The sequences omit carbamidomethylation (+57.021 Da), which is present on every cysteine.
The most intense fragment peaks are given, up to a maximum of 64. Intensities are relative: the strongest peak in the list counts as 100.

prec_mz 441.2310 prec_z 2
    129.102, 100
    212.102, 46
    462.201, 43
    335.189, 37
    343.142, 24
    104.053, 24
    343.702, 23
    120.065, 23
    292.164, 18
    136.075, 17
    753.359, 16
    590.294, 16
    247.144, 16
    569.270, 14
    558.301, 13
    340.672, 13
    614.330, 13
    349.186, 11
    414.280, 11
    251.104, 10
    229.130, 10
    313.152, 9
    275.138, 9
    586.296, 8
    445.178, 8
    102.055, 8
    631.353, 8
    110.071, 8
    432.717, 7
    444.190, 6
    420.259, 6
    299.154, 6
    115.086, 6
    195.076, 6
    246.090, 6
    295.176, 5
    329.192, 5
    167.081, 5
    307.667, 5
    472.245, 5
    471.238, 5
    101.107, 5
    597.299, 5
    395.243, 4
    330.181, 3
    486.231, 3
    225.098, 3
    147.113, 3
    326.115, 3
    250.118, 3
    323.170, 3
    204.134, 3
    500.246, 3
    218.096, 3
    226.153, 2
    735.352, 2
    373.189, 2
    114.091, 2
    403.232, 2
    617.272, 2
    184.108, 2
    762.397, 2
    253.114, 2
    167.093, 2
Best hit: KYKPNMT, probability 98%
Chemical formula: C39H64N10O11S | Matched intensity: 40% | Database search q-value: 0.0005 | Source protein: Transition state regulatory protein AbrB (abrB, P08874) | Species: Bacillus subtilis | Specificity: one end was not made by the enzyme
Matched peaks:
a1	101.11
y1-H2O	102.06
imm(M)	104.05
y1	120.07
imm(Y)	136.08
y2	251.10
b2-NH3	275.14
b2	292.16
b5-NH3²⁺	307.67
int. PNM	343.14
b6-NH3²⁺	373.19
b3-NH3	403.23
b3	420.26
precursor-NH3²⁺	432.72
y4-H2O	444.19
y4-NH3	445.18
y4	462.20
int. KPNM	471.24
y5	590.29
b5-NH3	614.33
b5	631.35
y6-H2O	735.35
y6	753.36
b6	762.40

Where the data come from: Sample source (organism): Bacillus subtilis subsp. subtilis str. 168. Sample details: strain: 168 trp+; material: cells (intracellular proteins); extract: Lys-C digest; method: Q Exactive, HCD. Fragmentation | HCD.